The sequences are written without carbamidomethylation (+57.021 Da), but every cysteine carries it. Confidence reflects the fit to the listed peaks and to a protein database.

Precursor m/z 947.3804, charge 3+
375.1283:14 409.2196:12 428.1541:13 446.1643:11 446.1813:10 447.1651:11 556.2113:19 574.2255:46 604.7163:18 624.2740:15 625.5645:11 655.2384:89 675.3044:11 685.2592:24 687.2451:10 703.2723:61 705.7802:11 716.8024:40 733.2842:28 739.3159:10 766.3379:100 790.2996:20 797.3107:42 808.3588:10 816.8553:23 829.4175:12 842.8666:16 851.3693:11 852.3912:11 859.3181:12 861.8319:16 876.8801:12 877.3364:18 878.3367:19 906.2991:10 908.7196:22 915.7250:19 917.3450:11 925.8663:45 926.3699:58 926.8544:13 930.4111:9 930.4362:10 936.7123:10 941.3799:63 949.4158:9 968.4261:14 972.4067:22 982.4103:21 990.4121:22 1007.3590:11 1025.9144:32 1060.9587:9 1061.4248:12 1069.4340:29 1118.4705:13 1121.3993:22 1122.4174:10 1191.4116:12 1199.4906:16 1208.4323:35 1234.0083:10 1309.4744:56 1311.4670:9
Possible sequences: {"ENMAQESSIQEQGVTSNTS(+79.97)DSESSSK": "90%", "ENMAQESSIQEQGVTSNT(+79.97)SDSESSSK": "5%"}
Too few site-determining ions to place the modification firmly.
Modifications: phosphorylation on S19
Elemental formula: C106H175N32O55PS
Mass error: -5.1 ppm
Backbone bonds with an ion: 17 of 25
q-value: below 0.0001
Precursor neutral mass: 2839.119 Da
Interpreted peaks for the leading candidate: 375.1283 is b3; 428.1541 is b4-H2O; 446.1643 is b4; 556.2113 is b5-H2O; 574.2255 is b5; 604.7163 is y11^2; 624.2740 is y6; 655.2384 is y12^2; 685.2592 is b6-H2O; 703.2723 is b6; 733.2842 is y14^2; 739.3159 is y7; 790.2996 is b7; 797.3107 is y15^2; 859.3181 is b8-H2O; 861.8319 is y16^2; 876.8801 is y17-H3PO4^2; 877.3364 is b8; 878.3367 is b8 isotope; 906.2991 is y8; 917.3450 is y17-NH3^2; 925.8663 is y17^2; 926.3699 is y17^2 isotope; 941.3799 is prec-H2O^3; 972.4067 is b9-H2O; 982.4103 is y18^2; 990.4121 is b9; 1007.3590 is y9; 1025.9144 is y19^2; 1069.4340 is y20^2; 1118.4705 is b10; 1121.3993 is y10; 1191.4116 is y11-NH3; 1208.4323 is y11; 1309.4744 is y12

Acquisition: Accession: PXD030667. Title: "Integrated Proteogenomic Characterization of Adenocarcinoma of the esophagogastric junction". Organism(s): Homo sapiens. Proteogenomic study of adenocarcinoma of the esophagogastric junction (AEG), profiling the proteome and phosphoproteome of tumor tissues and paired normal adjacent tissues from 103 untreated patients. Tumor versus normal differences and proteomic subtypes of tumors were examined. The protease here was trypsin. MS/MS acquired on autoflex.